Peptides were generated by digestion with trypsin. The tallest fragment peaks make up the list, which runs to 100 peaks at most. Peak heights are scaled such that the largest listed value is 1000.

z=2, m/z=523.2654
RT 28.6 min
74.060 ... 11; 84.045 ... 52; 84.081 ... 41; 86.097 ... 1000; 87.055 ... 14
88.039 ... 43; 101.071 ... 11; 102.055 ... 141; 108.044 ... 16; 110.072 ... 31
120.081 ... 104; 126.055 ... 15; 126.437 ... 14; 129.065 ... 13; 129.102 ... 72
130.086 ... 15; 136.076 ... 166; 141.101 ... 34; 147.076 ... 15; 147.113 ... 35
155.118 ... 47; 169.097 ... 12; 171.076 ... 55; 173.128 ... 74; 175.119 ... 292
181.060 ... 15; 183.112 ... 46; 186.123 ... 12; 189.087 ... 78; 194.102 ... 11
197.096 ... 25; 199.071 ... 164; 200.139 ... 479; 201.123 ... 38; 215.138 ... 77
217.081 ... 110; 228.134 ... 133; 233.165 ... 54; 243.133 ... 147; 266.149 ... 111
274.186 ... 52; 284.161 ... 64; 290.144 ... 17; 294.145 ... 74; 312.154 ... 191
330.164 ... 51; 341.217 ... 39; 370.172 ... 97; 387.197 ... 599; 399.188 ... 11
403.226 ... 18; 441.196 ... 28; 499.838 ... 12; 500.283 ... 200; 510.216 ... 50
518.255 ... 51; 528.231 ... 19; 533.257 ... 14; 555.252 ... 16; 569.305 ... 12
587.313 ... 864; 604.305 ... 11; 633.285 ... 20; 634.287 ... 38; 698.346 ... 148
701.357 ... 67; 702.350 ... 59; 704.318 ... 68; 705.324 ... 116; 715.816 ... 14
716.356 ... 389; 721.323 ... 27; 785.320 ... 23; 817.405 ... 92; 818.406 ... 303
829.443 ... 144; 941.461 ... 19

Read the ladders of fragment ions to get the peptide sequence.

The precursor sits at m/z 523.2654 with charge 2+, so the neutral mass is 1044.516 Da.

In the y series, reading runs from the C-terminus and begins at water plus a proton (19.018):
y1 175.119: +156.101 = R
y2 290.144: +115.025 = D
y3 387.197: +97.053 = P
y4 500.283: +113.086 = L/I
y5 587.313: +87.030 = S
y6 716.356: +129.043 = E
y7 829.443: +113.087 = L/I
Remainder from the last y ion to MH+: 216.08 = perhaps D + T, or E + S (order unknown)

Reading the b ions from the N-terminus, with a proton (1.007) as the start:
b2 217.081: +216.074 = perhaps D + T, or E + S (order unknown)
b3 330.164: +113.083 = L/I

So far the sequence reads [216.074 Da]LESLPDR, with masses in place of the unread parts. I and L are not distinguished.

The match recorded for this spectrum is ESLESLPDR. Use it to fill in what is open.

The gap of 216.074 is ES, calculated 216.075.
Peptide mass: 1044.509 Da (calculated).

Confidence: high, 90%
Peak identities: Imm-L/I (86.097); y5 (587.313); y3 (387.197); y6 (716.356); y1 (175.119); y4 (500.283); b3-H2O (312.154); b2-H2O (199.071); y6-H2O (698.346); internal LE (243.133); y7 (829.443); a1 (102.055); b2 (217.081); y3-NH3 (370.172); a2 (189.087); internal LE-CO (215.138); internal SL-CO (173.128); Imm-E-H2O (84.045); b3 (330.164); internal SL-H2O (183.112); Imm-D (88.039); internal SL (201.123); b4-H2O (441.196); b5-H2O (528.231); y2 (290.144); y5-H2O (569.305)